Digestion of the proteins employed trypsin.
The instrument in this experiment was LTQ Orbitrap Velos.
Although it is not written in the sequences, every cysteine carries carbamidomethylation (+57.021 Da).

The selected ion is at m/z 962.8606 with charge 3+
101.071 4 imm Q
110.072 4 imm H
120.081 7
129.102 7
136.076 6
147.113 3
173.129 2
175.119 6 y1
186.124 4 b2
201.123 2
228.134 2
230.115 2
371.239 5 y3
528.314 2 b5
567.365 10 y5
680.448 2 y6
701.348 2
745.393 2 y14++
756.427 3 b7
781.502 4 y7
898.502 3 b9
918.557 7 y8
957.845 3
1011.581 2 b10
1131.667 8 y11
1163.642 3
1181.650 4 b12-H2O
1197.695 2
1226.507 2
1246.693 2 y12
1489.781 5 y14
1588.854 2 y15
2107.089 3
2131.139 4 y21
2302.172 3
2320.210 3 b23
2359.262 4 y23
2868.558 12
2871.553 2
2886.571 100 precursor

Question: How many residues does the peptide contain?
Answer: Residues: 28.

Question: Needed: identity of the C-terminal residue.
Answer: R (arginine).

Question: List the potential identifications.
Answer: KGQTIIDAALTSVVDQDGGVHTLPVPVR - 0.99

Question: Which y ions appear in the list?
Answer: y1, y3, y5, y6, y7, y8, y11, y12, y14, y15, y21 and y23.